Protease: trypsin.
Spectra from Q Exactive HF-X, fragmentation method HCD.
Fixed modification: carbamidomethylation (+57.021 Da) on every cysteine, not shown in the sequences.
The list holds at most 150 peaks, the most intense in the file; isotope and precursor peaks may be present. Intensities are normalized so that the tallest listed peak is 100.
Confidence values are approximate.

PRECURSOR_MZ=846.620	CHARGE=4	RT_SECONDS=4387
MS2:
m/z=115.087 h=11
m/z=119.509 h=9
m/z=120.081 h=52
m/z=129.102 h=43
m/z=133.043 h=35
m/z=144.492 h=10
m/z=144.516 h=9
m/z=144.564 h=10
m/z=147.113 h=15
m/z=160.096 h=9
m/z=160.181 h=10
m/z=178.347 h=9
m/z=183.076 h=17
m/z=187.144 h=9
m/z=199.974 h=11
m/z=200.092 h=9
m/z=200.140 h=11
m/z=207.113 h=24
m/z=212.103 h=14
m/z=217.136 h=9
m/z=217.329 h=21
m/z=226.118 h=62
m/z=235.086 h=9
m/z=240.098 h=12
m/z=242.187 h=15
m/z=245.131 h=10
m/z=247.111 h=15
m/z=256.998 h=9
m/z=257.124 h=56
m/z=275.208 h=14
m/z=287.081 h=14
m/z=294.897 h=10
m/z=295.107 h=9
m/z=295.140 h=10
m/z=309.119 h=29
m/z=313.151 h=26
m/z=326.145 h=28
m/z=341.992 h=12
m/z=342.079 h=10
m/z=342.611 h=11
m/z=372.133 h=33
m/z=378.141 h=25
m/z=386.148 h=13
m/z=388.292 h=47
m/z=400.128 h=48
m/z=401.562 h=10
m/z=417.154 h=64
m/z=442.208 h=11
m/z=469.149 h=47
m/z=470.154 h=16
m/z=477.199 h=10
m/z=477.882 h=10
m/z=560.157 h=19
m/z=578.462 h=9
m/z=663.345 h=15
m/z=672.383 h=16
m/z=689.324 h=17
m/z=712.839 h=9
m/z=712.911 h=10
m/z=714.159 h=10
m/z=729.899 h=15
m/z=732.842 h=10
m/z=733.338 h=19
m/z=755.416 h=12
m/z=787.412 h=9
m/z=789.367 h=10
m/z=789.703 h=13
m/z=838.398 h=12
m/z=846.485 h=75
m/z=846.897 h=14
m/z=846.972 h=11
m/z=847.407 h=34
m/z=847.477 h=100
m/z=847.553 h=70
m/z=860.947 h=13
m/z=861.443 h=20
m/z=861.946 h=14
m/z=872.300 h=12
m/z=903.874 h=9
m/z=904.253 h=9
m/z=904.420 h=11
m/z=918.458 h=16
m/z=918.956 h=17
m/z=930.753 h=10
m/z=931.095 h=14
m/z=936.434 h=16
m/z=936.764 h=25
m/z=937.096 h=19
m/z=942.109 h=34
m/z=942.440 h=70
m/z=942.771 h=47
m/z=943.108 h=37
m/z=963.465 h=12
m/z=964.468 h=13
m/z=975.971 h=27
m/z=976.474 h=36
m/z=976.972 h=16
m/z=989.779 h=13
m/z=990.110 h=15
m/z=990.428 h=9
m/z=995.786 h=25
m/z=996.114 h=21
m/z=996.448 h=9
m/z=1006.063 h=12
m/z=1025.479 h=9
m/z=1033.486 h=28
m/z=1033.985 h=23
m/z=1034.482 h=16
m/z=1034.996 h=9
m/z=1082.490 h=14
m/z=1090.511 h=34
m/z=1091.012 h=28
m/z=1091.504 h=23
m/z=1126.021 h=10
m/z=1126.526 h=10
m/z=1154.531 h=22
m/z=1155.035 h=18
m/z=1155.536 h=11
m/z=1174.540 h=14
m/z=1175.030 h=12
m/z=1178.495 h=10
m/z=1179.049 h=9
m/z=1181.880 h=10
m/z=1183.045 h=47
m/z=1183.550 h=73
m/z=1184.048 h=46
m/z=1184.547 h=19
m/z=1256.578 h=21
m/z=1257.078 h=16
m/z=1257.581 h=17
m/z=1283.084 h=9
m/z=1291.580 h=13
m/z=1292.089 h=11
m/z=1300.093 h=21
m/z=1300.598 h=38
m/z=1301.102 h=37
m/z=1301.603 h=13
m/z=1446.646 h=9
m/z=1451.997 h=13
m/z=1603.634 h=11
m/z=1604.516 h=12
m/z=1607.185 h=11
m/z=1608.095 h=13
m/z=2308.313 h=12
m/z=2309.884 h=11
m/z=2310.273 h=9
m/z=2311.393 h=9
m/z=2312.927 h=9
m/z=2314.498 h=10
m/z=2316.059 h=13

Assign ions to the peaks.
y1 +K at 147.11, y2 +K at 275.21, y3 +L at 388.29, y10²⁺ at 672.38, y11²⁺ +D at 729.90, y12²⁺ +D at 787.41, y13²⁺ +F at 860.95, y14²⁺ +D at 918.46, y15²⁺ +D at 975.97, y16²⁺ +D at 1033.49, y16³⁺ at 689.32, y17²⁺ +N at 1090.51, y18²⁺ +A at 1126.02, y19²⁺ +G at 1154.53, y20²⁺ +G at 1183.05, y21²⁺ +F at 1256.58, y22²⁺ +S at 1300.09, y24³⁺ +PQ at 942.11, b2 +(pyro)-QA at 183.08, b3 +G at 240.10, b4 +C at 400.13, b5 +C at 560.16, b8 +PQS at 872.30, y1-H2O at 129.10, y20-NH3²⁺ at 1174.54, y22-NH3²⁺ at 1291.58, a3 at 212.10, a4 at 372.13, int PQS-H2O at 295.14, int PQS at 313.15, int CPQ at 386.15, imm. F at 120.08, imm. C(cam) at 133.04, y13²⁺ 13C at 861.44, y13²⁺ 13C2 at 861.95, y14²⁺ 13C at 918.96, y24³⁺ 13C at 942.44, y24³⁺ 13C2 at 942.77, y24³⁺ 13C3 at 943.11, y15²⁺ 13C at 976.47, y15²⁺ 13C2 at 976.97, y16²⁺ 13C at 1033.99, y16²⁺ 13C2 at 1034.48, y17²⁺ 13C at 1091.01, y17²⁺ 13C2 at 1091.50, y18²⁺ 13C at 1126.53, y19²⁺ 13C at 1155.04, y19²⁺ 13C2 at 1155.54, y20²⁺ 13C at 1183.55, y20²⁺ 13C2 at 1184.05, y20²⁺ 13C3 at 1184.55, y21²⁺ 13C at 1257.08, y21²⁺ 13C2 at 1257.58, y22-NH3²⁺ 13C at 1292.09, y22²⁺ 13C at 1300.60, y22²⁺ 13C2 at 1301.10, y22²⁺ 13C3 at 1301.60

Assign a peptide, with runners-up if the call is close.
#1 (pyro)-QAGCCPQSFGGANDDDFDDAERK(gg)ELDLKK, 99%

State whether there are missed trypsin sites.
Count: 2. Location: after R22 and K28.

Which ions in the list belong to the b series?
b2, b3, b4, b5 and b8.

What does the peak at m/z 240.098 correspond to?
The ion b3 gives the peak at m/z 240.098; it corresponds to the first 3 residues (QAG), charge 1+.

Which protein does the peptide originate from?
Uncharacterized protein (A0A0F7SNM2), residues 40 to 68.